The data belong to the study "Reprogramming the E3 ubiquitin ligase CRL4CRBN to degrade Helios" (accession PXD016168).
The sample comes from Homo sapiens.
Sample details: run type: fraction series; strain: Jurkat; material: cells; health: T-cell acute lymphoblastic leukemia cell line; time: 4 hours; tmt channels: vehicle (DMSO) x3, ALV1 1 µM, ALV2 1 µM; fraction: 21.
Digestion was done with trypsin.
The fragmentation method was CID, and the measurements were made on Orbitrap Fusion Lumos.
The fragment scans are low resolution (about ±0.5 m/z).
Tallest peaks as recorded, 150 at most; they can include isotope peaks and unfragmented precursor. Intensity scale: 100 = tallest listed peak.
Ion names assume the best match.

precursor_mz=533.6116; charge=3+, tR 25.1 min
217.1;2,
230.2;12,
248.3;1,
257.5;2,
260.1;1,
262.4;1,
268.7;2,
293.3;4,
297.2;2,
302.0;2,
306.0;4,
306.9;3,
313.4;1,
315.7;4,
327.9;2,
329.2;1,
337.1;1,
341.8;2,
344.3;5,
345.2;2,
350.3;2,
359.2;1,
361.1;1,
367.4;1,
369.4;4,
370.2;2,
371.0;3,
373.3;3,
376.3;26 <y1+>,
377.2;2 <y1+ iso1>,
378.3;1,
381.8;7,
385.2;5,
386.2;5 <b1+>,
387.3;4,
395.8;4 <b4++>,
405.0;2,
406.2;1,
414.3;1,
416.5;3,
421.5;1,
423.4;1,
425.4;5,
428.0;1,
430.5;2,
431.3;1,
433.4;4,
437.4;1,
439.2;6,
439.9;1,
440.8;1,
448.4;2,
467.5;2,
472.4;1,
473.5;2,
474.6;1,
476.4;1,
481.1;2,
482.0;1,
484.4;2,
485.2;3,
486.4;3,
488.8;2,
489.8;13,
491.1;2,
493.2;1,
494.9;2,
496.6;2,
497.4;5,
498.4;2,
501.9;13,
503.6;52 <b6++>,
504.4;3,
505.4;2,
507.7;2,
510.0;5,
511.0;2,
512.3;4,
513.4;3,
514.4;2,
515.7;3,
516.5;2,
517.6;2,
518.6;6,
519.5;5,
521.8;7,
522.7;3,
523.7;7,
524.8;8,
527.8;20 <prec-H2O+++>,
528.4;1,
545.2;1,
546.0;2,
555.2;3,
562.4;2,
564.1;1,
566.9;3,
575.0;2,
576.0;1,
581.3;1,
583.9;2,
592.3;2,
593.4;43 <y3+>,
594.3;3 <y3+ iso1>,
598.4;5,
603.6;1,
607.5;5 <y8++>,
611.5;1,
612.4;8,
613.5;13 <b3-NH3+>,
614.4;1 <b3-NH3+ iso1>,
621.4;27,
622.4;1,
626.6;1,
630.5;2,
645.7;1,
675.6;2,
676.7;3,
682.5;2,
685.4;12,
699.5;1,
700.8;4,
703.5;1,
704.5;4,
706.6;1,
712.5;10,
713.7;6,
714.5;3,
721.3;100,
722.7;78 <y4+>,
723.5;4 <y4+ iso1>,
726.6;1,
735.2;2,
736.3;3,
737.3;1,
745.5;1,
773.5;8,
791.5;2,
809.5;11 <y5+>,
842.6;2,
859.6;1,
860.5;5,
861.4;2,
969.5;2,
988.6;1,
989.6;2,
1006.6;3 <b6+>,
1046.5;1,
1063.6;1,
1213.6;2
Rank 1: [TMT6plex]-RPFC[Carbamidomethyl]SEGC[Carbamidomethyl]K[TMT6plex], 0.99
Modifications: a TMT 6/10/11-plex tag on the N-terminus, carbamidomethylation on C4, carbamidomethylation on C8 and a TMT 6/10/11-plex tag on K9 | Formula: C62[13C]8H113N17[15N]2O19S2 | Theoretical neutral mass: 1597.8111 Da | Mass error: +1.2 ppm | Explained intensity: 35% | Protein: Zinc finger MYM-type protein 2 (ZMYM2, Q9UBW7) | Residues: 701-709 | Order not shown by the fragments: P2-C4, G7-C8